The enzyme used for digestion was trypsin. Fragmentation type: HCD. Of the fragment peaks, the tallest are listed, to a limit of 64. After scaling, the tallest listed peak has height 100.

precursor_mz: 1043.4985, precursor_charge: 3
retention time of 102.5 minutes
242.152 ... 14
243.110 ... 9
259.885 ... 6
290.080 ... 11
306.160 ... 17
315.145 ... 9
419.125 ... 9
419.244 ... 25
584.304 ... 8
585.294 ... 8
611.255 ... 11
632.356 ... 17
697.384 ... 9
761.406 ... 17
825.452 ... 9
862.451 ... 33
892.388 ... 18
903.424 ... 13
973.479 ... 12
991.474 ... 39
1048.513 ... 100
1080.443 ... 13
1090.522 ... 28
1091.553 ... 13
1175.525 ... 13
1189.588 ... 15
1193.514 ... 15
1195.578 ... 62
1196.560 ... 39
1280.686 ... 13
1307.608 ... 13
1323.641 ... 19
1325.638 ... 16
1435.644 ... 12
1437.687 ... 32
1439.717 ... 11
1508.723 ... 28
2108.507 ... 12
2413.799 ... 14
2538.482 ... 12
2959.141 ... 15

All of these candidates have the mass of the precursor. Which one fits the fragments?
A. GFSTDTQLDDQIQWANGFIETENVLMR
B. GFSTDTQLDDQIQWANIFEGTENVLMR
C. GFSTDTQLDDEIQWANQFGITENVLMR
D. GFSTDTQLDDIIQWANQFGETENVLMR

Candidate D: GFSTDTQLDDIIQWANQFGETENVLMR.

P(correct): 0.99
Peak assignments:
242.152 internal QL
243.110 internal NQ
306.160 y2
315.145 internal QW
419.244 y3
632.356 y5
761.406 y6
862.451 y7
903.424 y15-NH3^2+
973.479 y8-H2O
991.474 y8
1048.513 y9
1080.443 b10
1175.525 b11-H2O
1195.578 y10
1323.641 y11
1437.687 y12
1508.723 y13